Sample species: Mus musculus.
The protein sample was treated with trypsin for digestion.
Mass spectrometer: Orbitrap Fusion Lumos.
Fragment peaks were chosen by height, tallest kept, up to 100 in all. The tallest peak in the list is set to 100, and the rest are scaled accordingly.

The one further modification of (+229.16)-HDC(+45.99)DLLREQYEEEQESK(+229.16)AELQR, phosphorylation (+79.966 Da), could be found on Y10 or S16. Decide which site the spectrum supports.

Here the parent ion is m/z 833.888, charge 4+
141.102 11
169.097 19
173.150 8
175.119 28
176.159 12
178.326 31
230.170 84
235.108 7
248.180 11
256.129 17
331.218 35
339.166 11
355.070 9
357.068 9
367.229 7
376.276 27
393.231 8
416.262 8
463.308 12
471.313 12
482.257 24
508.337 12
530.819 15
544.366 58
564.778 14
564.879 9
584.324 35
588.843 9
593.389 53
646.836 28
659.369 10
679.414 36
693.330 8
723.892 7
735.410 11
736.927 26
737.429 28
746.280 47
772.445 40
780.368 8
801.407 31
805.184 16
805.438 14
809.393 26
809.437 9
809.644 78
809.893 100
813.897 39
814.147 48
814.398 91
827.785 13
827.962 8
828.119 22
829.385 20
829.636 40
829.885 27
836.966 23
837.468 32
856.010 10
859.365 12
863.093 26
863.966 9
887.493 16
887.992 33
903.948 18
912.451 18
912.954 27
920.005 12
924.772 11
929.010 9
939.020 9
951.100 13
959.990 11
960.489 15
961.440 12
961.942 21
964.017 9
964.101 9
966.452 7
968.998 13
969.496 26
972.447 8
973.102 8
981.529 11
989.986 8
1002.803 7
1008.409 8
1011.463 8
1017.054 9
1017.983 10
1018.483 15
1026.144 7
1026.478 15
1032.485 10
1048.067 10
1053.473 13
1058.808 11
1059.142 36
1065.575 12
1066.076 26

The site is Y10, and the peptide is written (+229.16)-HDC(+45.99)DLLREQY(+79.97)EEEQESK(+229.16)AELQR. Localization to Y10 is in line with y(7)²⁺ at 530.819, y(9)²⁺ at 659.369 and b(13)²⁺ at 1008.409; localization to S16 is not.

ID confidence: confident, 99%
Identified fragments: 809.89 prec-H3PO4⁴⁺ M+2, 230.17 intact tag, 809.64 prec-H3PO4⁴⁺ M+1, 746.28 b(4), 829.64 prec-NH3⁴⁺, 175.12 y(1), 829.89 prec-NH3⁴⁺ M+1, 809.39 prec-H3PO4⁴⁺, 863.09 y(18)³⁺, 482.26 b(2), 829.39 prec-H2O⁴⁺, 530.82 y(7)²⁺, 564.78 b(7)²⁺, 1053.47 b(21)³⁺, 951.10 y(20)³⁺, 859.37 b(5), 659.37 y(9)²⁺, 693.33 b(9)²⁺, 416.26 y(3), 972.45 b(6), 973.10 b(19)³⁺, 1008.41 b(13)²⁺, 723.89 y(10)²⁺, 367.23 b(1)